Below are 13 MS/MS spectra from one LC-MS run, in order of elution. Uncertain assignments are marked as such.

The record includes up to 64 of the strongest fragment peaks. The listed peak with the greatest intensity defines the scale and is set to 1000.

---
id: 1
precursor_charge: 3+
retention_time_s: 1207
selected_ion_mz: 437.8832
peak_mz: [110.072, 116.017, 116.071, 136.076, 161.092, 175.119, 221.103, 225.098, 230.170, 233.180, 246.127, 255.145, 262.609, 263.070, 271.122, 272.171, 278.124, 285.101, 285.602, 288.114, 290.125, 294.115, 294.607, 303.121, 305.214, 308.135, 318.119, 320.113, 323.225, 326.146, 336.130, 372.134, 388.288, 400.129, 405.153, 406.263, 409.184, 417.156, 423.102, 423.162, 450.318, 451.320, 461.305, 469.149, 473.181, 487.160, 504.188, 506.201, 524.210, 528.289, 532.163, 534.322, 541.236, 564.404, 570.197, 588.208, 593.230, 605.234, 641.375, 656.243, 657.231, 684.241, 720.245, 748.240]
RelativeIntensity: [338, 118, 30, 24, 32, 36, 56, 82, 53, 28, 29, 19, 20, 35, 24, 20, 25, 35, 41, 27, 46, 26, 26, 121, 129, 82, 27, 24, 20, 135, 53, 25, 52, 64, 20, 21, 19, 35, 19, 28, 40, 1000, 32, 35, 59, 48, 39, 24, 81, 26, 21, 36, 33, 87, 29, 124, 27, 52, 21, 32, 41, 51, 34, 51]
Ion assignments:
y1+ +K(tmtpro) 451.32
y2+ +I 564.40
b3+ +TSH 326.15
b4+ +M(ox) 473.18
b5+ +D 588.21
b5++ 294.61
b6+ +C(cam) 748.24
b3-H2O+ 308.14
b4-CH4SO+ 409.18
b5-CH4SO+ 524.21
b5-H2O+ 570.20
b5-H2O++ 285.60
b6-CH4SO+ 684.24
a2+ 161.09
a6+ 720.25
SH internal 225.10
M(ox)D internal 263.07
HM(ox) internal 285.10
SHM(ox) internal 372.13
HM(ox)D internal 400.13
M(ox)DC(cam) internal 423.10
SHM(ox)D internal 487.16
imm H 110.07
whole tag 305.21
Rank 1: TSHM(ox)DC(cam)IK(tmtpro)
P(correct): 98%
Next best: none close
Theoretical neutral mass: 1310.6283 Da
Intensity explained: 65%
Bond coverage: 5 of 7

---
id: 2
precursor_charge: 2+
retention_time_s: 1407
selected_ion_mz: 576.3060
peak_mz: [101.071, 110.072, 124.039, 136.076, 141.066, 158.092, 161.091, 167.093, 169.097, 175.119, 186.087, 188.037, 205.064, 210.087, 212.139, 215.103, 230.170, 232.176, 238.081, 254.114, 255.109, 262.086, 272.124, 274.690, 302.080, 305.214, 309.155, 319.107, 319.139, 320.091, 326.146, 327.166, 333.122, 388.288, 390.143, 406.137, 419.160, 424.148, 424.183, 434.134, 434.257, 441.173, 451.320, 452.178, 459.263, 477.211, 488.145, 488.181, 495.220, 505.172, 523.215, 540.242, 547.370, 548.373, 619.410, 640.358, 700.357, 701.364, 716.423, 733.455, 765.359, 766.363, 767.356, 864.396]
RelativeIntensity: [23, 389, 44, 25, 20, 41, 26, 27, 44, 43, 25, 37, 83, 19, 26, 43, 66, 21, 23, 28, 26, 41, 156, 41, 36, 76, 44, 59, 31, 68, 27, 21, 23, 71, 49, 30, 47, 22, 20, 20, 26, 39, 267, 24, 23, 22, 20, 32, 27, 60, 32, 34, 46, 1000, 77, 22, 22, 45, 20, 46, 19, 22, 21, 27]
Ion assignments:
y1+ +K(tmtpro) 451.32
y2+ +P 548.37
y3+ +A 619.41
y4+ +N 733.46
b2+ +VD 215.10
b3+ +G 272.12
b4+ +M(ox) 419.16
y4-NH3+ 716.42
b3-H2O+ 254.11
b6-CH4SO+ 540.24
NA-CO internal 158.09
AP internal 169.10
NA internal 186.09
GM(ox) internal 205.06
M(ox)N internal 262.09
GM(ox)N internal 319.11
DGM(ox) internal 320.09
M(ox)NA internal 333.12
GM(ox)NA internal 390.14
DGM(ox)N internal 434.13
whole tag 305.21
Rank 1: VDGM(ox)NAPK(tmtpro)
P(correct): 99%
Next best: none close
Theoretical neutral mass: 1150.5977 Da
Intensity explained: 57%
Bond coverage: 6 of 7

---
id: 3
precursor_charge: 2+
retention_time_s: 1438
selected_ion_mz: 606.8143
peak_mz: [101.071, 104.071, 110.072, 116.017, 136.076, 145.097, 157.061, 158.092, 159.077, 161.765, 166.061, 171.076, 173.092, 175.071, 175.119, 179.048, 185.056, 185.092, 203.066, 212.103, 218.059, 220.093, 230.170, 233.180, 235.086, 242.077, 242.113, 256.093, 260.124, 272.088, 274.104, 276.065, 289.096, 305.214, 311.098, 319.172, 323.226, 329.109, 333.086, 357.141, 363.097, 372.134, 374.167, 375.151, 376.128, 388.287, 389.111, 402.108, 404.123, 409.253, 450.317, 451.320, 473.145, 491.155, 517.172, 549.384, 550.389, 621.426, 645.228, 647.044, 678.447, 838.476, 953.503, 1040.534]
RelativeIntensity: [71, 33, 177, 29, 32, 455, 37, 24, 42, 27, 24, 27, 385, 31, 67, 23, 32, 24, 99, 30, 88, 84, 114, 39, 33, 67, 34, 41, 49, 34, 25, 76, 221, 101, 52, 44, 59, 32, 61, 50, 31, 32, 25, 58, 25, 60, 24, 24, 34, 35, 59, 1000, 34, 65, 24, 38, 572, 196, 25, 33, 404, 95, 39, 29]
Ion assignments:
y1+ +K(tmtpro) 451.32
y2+ +V 550.39
y3+ +A 621.43
y4+ +G 678.45
y5+ +C(cam) 838.48
y6+ +D 953.50
y7+ +S 1040.53
b2+ +TA 173.09
b3+ +S 260.12
b4+ +D 375.15
b3-H2O+ 242.11
b4-H2O+ 357.14
b5-H2O+ 517.17
b7-H2O+ 645.23
a2+ 145.10
AS internal 159.08
SD-CO internal 175.07
SD-H2O internal 185.06
SD internal 203.07
C(cam)G internal 218.06
ASD-H2O internal 256.09
ASD internal 274.10
DC(cam) internal 276.07
C(cam)GA internal 289.10
DC(cam)G internal 333.09
SDC(cam) internal 363.10
DC(cam)GA internal 404.12
whole tag 305.21
Rank 1: TASDC(cam)GAVK(tmtpro)
P(correct): 99%
Next best: none close
Theoretical neutral mass: 1211.6141 Da
Intensity explained: 72%
Bond coverage: 7 of 8

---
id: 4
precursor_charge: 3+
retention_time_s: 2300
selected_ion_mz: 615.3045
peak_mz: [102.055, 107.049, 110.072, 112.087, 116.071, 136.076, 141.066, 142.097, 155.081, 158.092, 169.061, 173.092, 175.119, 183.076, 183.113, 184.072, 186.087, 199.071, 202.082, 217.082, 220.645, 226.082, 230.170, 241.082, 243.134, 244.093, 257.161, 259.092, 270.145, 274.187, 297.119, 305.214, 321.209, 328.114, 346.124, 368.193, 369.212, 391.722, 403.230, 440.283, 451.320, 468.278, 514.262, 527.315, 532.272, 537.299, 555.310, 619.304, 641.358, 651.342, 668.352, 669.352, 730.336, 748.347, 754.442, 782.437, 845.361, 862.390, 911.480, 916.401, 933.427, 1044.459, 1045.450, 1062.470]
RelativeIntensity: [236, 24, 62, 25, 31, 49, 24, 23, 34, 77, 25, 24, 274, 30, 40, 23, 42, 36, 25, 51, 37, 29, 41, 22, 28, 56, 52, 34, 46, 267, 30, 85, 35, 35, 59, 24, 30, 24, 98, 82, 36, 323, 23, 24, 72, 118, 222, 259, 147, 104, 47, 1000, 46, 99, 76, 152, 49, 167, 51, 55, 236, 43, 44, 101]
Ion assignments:
y1+ +R 175.12
y2+ +V 274.19
y3+ +E 403.23
y4+ +E 532.27
y5+ +S 619.30
y6+ +E 748.35
y7+ +N 862.39
y8+ +A 933.43
y9+ +E 1062.47
b1+ +(tmtpro)-Y 468.28
b2+ +S 555.31
b3+ +N 669.35
b4+ +I 782.44
b5+ +E 911.48
y1-NH3+ 158.09
y2-NH3+ 257.16
y4-H2O+ 514.26
y6-H2O+ 730.34
y7-NH3+ 845.36
y8-NH3+ 916.40
y9-H2O+ 1044.46
y9-NH3+ 1045.45
b2-H2O+ 537.30
b3-H2O+ 651.34
a1+ 440.28
a2+ 527.32
a3+ 641.36
a4+ 754.44
SN-H2O internal 184.07
AN internal 186.09
ES-H2O internal 199.07
SN internal 202.08
ES internal 217.08
NE-H2O internal 226.08
EE-H2O internal 241.08
IE internal 243.13
NE internal 244.09
EE internal 259.09
ESE-H2O internal 328.11
ESE internal 346.12
imm E 102.06
imm R-NH3 112.09
imm Y 136.08
whole tag 305.21
Rank 1: (tmtpro)-YSNIEANESEEVR
P(correct): 99%
Next best: none close
Theoretical neutral mass: 1842.8920 Da
Intensity explained: 88%
Bond coverage: 12 of 12

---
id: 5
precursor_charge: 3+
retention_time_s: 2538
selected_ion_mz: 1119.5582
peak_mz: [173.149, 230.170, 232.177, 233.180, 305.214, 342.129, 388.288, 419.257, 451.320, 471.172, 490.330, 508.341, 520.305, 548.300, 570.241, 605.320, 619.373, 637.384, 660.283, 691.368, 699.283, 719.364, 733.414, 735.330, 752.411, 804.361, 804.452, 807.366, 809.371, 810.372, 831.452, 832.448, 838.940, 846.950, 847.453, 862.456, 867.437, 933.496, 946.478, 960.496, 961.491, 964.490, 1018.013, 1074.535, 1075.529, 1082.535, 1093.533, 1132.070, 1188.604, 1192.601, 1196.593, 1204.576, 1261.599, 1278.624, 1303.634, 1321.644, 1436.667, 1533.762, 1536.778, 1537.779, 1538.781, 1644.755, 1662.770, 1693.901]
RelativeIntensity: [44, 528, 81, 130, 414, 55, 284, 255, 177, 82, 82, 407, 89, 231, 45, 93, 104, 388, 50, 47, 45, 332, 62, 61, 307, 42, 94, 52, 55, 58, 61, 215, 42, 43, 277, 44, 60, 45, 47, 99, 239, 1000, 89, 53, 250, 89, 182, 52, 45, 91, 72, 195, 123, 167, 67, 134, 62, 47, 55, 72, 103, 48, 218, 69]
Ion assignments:
y1+ +K(tmtpro) 451.32
y2+ +G 508.34
y3+ +E 637.38
y4+ +D 752.41
y5+ +D 867.44
y6+ +P 964.49
y7+ +E 1093.53
y8+ +V 1192.60
y9+ +E 1321.64
y10+ +D 1436.67
y12+ +PE 1662.77
b1+ +(tmtpro)-N 419.26
b2+ +E 548.30
b3+ +G 605.32
b4+ +N 719.36
b5+ +L 832.45
b6+ +E 961.49
b7+ +N 1075.53
b8+ +E 1204.58
b9+ +G 1261.60
b10+ +K(tmtpro) 1693.90
b10++ 847.45
b12++ +PE 960.50
b13++ +D 1018.01
b14++ +E 1082.54
b15++ +V 1132.07
b16++ +E 1196.59
y2-H2O+ 490.33
y3-H2O+ 619.37
y6-H2O+ 946.48
y9-H2O+ 1303.63
y12-H2O+ 1644.76
b10-NH3++ 838.94
a2+ 520.31
a4+ 691.37
a5+ 804.45
a6+ 933.50
PED internal 342.13
PEDE internal 471.17
PEDEV internal 570.24
PEDEVE internal 699.28
NEGK(tmtpro) internal 733.41
whole tag 305.21
Rank 1: (tmtpro)-NEGNLENEGK(tmtpro)PEDEVEPDDEGK(tmtpro) via the M+1 peak
P(correct): 99%
Next best: none close
Theoretical neutral mass: 3354.6521 Da
Intensity explained: 77%
Bond coverage: 20 of 21

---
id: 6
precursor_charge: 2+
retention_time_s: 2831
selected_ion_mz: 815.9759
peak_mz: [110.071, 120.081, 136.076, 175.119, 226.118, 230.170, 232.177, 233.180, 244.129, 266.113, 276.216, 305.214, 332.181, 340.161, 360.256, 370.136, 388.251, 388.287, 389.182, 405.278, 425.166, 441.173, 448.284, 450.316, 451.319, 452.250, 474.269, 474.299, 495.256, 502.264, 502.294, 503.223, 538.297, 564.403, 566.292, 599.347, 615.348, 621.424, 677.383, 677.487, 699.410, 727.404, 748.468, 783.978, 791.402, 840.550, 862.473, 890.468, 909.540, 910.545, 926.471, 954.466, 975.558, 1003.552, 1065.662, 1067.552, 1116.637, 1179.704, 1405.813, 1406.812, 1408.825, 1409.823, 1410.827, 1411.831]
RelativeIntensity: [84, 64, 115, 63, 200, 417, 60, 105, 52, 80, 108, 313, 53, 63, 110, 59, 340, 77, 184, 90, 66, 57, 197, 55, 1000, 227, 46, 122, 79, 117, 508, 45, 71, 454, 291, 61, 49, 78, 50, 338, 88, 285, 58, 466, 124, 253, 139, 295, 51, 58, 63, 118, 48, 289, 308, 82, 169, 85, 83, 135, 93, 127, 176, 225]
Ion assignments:
y1+ +K(tmtpro) 451.32
y2+ +I 564.40
y3+ +L 677.49
y4+ +Y 840.55
y6+ +PQ 1065.66
y7+ +N 1179.70
b1+ +(tmtpro)-M(ox) 452.25
b2+ +N 566.29
b4+ +PQ 791.40
b5+ +Y 954.47
b6+ +L 1067.55
b2-CH4SO+ 502.29
b3-CH4SO+ 599.35
b4-CH4SO+ 727.40
b5-CH4SO+ 890.47
b6-CH4SO+ 1003.55
b7-CH4SO+ 1116.64
a2+ 538.30
a5+ 926.47
parent-CH4SO++ 783.98
NPQ internal 340.16
PQY internal 389.18
PQYL internal 502.26
NPQY internal 503.22
PQYLI internal 615.35
imm Y 136.08
whole tag 305.21
Rank 1: (tmtpro)-M(ox)NPQYLIK(tmtpro)
P(correct): 99%
Next best: none close
Theoretical neutral mass: 1629.9409 Da
Intensity explained: 61%
Bond coverage: 6 of 7

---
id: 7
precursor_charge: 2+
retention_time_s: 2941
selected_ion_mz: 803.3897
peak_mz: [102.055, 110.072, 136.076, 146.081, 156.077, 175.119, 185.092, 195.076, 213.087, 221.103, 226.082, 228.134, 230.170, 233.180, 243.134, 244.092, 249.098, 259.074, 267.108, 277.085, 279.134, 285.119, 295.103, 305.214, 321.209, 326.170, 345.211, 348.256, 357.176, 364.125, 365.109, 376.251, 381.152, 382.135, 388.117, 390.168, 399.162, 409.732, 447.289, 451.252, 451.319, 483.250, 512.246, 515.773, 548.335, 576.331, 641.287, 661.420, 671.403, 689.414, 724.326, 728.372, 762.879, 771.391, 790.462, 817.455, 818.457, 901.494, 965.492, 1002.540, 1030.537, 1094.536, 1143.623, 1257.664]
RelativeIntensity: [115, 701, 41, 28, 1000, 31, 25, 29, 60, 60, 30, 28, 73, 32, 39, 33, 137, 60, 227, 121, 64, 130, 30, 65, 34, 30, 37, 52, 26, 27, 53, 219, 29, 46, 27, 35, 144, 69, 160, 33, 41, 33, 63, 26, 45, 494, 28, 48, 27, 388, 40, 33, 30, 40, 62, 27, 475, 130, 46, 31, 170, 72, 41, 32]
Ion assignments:
y1+ +H 156.08
y2+ +E 285.12
y3+ +N 399.16
y4+ +L 512.25
y5+ +E 641.29
b1+ +(tmtpro)-A 376.25
b2+ +A 447.29
b3+ +E 576.33
b4+ +L 689.41
b5+ +E 818.46
b6+ +M(ox) 965.49
b7+ +E 1094.54
y2-H2O+ 267.11
y3-H2O+ 381.15
y3-NH3+ 382.14
y6-CH4SO+ 724.33
b4-H2O+ 671.40
b6-CH4SO+ 901.49
b7-CH4SO+ 1030.54
b8-CH4SO+ 1143.62
b9-CH4SO+ 1257.66
a1+ 348.26
a3+ 548.34
a4+ 661.42
a5+ 790.46
parent-CH4SO++ 771.39
NE-H2O internal 226.08
LN internal 228.13
EL internal 243.13
NE internal 244.09
EM(ox)-H2O internal 259.07
EM(ox) internal 277.09
ELN internal 357.18
LEM(ox) internal 390.17
imm E 102.06
imm H 110.07
whole tag 305.21
Rank 1: (tmtpro)-AAELEM(ox)ELNEH
P(correct): 99%
Next best: none close
Theoretical neutral mass: 1604.7677 Da
Intensity explained: 83%
Bond coverage: 10 of 10

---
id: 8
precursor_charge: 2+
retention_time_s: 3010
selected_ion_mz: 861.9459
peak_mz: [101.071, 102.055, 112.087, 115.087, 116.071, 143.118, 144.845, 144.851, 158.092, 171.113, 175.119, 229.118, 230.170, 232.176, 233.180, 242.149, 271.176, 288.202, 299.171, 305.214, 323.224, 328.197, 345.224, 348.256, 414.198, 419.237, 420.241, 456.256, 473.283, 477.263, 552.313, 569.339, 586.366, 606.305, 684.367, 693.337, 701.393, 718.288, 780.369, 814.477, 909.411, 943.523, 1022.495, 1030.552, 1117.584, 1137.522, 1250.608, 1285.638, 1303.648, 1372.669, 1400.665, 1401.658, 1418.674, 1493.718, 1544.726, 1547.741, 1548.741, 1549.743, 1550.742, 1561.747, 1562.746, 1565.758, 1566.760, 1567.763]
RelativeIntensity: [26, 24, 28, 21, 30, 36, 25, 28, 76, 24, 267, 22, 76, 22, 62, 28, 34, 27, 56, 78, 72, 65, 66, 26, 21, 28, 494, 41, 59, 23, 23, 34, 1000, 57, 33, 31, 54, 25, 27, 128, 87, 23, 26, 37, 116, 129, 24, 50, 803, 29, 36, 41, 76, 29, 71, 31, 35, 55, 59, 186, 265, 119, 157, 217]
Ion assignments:
y1+ +R 175.12
y2+ +I 288.20
y3+ +G 345.22
y4+ +Q 473.28
y5+ +L 586.37
y6+ +D 701.39
y7+ +L 814.48
y8+ +E 943.52
y9+ +S 1030.55
y10+ +S 1117.58
y12+ +GE 1303.65
b1+ +(tmtpro)-N(deam) 420.24
b2+ +G 477.26
b3+ +E 606.31
b4+ +S 693.34
b5+ +S 780.37
b6+ +E 909.41
b7+ +L 1022.50
b8+ +D 1137.52
b9+ +L 1250.61
y1-NH3+ 158.09
y2-NH3+ 271.18
y3-NH3+ 328.20
y4-NH3+ 456.26
y5-NH3+ 569.34
y6-NH3+ 684.37
y12-H2O+ 1285.64
GI-CO internal 143.12
GI internal 171.11
LD internal 229.12
LQ internal 242.15
LQG internal 299.17
DLQG internal 414.20
imm Q 101.07
imm E 102.06
imm R-NH3 112.09
whole tag 305.21
Rank 1: (tmtpro)-N(deam)GESSELDLQGIR
P(correct): 99%
Next best: none close
Theoretical neutral mass: 1721.8756 Da
Intensity explained: 69%
Bond coverage: 12 of 12

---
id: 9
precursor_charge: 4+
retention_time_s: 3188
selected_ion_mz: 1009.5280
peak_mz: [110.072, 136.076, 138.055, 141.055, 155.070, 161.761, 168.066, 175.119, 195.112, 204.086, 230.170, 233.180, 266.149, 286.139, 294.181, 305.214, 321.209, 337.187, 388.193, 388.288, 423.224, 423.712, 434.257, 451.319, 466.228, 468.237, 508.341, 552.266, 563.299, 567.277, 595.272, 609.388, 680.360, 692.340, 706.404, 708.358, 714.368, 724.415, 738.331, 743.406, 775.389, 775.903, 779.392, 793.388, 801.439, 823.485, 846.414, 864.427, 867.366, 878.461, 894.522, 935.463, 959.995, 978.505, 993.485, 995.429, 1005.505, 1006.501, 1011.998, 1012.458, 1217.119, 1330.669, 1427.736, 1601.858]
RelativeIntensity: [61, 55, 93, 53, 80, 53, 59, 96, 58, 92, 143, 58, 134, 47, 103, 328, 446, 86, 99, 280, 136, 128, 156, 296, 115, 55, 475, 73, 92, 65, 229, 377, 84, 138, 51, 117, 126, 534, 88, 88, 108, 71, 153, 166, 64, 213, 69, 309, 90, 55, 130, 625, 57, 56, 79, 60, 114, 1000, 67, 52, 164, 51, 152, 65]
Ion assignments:
y1+ +K(tmtpro) 451.32
y2+ +G 508.34
y3+ +T 609.39
y4+ +D 724.42
y5+ +V 823.49
y6+ +A 894.52
y13+ 1601.86
y13++ 801.44
b1+ +(tmtpro)-E 434.26
b2+ +E 563.30
b3+ +E 692.34
b4+ +T 793.39
b5+ +A 864.43
b6+ +A 935.46
b7+ +A 1006.50
b17++ 1217.12
y4-H2O+ 706.40
b5-H2O+ 846.41
a7+ 978.51
PP internal 195.11
APP internal 266.15
AVD internal 286.14
PPV internal 294.18
AAPP internal 337.19
PPVE internal 423.22
PPAAE internal 466.23
PPVEE internal 552.27
PPAAEE internal 595.27
whole tag 305.21
Rank 1: (tmtpro)-EEETAAAPPVEEGEEQK(tmtpro)PPAAEELAVDTGK(tmtpro) via the M+1 peak
P(correct): 90%
Next best: none close
Theoretical neutral mass: 4033.0837 Da
Intensity explained: 64%
Bond coverage: 14 of 29

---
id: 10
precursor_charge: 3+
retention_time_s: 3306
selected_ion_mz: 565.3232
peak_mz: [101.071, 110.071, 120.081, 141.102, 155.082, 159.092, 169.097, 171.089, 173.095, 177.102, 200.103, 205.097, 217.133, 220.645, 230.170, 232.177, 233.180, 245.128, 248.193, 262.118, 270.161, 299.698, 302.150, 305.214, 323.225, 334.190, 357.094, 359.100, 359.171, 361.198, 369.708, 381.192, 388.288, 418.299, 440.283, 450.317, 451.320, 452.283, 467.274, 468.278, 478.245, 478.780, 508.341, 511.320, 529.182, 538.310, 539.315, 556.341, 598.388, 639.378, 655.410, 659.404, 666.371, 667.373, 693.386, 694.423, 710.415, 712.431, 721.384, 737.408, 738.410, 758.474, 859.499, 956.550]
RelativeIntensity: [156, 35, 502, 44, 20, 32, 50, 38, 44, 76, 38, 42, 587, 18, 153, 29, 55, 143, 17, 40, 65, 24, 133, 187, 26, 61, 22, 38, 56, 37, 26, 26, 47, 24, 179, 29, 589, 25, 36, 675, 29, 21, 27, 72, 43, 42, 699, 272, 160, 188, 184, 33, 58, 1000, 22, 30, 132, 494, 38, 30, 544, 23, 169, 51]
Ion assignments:
y1+ +K(tmtpro) 451.32
y2+ +F 598.39
y2++ 299.70
y3+ +G 655.41
y4+ +G 712.43
y5+ +F 859.50
y6+ +P 956.55
y6++ 478.78
b1+ +(tmtpro)-Y 468.28
b2+ +A 539.32
b3+ +Q 667.37
b4+ +A 738.41
y4-H2O+ 694.42
b4-NH3+ 721.38
a1+ 440.28
a2+ 511.32
a3+ 639.38
a4+ 710.42
AP-CO internal 141.10
AP internal 169.10
FG-CO internal 177.10
AQ internal 200.10
FG internal 205.10
PF-CO internal 217.13
PF internal 245.13
FGG internal 262.12
PFG internal 302.15
PFGG internal 359.17
imm Q 101.07
imm F 120.08
whole tag 305.21
Rank 1: (tmtpro)-YAQAPFGGFK(tmtpro)
P(correct): 99%
Next best: none close
Theoretical neutral mass: 1692.9485 Da
Intensity explained: 83%
Bond coverage: 9 of 9

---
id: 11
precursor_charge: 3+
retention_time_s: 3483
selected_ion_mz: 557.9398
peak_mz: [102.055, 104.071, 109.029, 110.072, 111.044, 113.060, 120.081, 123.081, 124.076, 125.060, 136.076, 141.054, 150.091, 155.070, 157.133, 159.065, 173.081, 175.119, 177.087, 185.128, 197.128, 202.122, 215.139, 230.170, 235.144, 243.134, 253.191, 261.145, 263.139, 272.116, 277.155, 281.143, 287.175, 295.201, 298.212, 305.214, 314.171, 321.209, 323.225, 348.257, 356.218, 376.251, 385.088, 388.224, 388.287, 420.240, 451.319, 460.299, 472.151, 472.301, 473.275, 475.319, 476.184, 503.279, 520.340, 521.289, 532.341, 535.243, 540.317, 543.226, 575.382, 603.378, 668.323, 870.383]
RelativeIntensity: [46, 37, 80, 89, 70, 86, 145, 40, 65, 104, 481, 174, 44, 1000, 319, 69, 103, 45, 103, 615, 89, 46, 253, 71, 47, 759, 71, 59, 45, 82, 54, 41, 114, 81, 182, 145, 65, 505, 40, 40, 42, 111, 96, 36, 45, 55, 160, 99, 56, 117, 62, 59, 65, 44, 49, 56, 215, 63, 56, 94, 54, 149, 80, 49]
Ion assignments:
y2+ +SA 177.09
b1+ +(tmtpro)-D 420.24
b2+ +T 521.29
b3+ +M(ox) 668.32
b5+ +SD 870.38
b2-H2O+ 503.28
imm E 102.06
whole tag 305.21
Rank 1: (tmtpro)-DTM(ox)SDQALEALSA
P(correct): 60%
Next best: none close

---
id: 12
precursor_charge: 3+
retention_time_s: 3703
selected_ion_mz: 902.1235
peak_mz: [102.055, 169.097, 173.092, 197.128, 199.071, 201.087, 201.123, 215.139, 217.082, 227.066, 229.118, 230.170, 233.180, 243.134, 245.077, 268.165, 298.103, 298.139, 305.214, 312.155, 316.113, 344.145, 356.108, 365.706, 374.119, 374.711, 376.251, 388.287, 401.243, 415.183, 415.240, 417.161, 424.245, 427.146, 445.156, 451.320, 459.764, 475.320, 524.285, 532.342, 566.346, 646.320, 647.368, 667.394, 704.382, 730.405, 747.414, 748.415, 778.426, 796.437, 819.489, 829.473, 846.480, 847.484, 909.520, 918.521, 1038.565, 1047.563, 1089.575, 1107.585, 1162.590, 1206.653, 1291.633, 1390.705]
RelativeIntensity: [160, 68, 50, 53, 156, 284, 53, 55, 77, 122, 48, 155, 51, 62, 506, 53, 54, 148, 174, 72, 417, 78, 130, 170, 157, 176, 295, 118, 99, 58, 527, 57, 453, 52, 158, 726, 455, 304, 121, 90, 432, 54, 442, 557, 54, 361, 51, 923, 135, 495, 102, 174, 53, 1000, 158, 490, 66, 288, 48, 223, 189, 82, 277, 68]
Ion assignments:
y8+ 846.48
b4+ 748.42
b6+ +WI 1047.56
b4-H2O+ 730.41
imm E 102.06
whole tag 305.21
y8+ isotope 847.48
Rank 1: (tmtpro)-NTDLWIVMEYC(cam)GAGSVSDIIR via the M+1 peak
P(correct): 40%
Next best: none close

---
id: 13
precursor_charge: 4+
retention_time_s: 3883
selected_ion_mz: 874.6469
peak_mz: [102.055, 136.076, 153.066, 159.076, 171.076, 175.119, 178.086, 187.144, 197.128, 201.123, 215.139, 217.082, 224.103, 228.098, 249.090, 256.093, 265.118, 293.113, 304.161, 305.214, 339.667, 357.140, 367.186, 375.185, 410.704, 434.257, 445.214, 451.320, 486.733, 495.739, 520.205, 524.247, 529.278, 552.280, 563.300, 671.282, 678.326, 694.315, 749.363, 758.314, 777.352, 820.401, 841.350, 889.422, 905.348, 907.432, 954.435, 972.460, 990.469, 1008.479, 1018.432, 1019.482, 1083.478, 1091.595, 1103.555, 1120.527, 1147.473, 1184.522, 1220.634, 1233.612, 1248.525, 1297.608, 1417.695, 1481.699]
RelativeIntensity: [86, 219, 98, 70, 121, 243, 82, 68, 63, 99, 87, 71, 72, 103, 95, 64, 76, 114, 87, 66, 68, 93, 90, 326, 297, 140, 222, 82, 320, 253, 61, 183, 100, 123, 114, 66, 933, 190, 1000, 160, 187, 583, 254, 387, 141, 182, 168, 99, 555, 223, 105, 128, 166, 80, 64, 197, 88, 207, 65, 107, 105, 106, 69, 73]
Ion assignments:
y1+ +R 175.12
y2+ +E 304.16
y4+ +GY 524.25
y7+ +MSM(diox) 905.35
y8+ +I 1018.43
y9+ +E 1147.47
y10+ +T 1248.53
b1+ +(tmtpro)-E 434.26
b2+ +E 563.30
b3+ +D 678.33
b4+ +A 749.36
b5+ +A 820.40
b6+ +S 907.43
b7+ +T 1008.48
b9+ +LV 1220.63
b6-H2O+ 889.42
b7-H2O+ 990.47
b8-H2O+ 1103.56
AS internal 159.08
TL-CO internal 187.14
TL-H2O internal 197.13
VT internal 201.12
TL internal 215.14
SE internal 217.08
TM(ox) internal 249.09
EY-CO internal 265.12
EY internal 293.11
imm E 102.06
imm Y 136.08
whole tag 305.21
Rank 1: (tmtpro)-EEDAASTLVTGSEYETM(ox)LTEIMSM(diox)GYER
P(correct): 55%
Next best: (tmtpro)-EEDAASTLVTGSEYETM(ox)LTEIM(diox)SMGYER (35%)
The peaks do not settle the modification site.

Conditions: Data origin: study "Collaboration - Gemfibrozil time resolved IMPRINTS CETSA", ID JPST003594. The sample originates from Homo sapiens. Experimental condition: strain: PC3; fraction: 18. Enzymatic digestion was performed using trypsin. MS instrument: Q Exactive | fragmentation: HCD.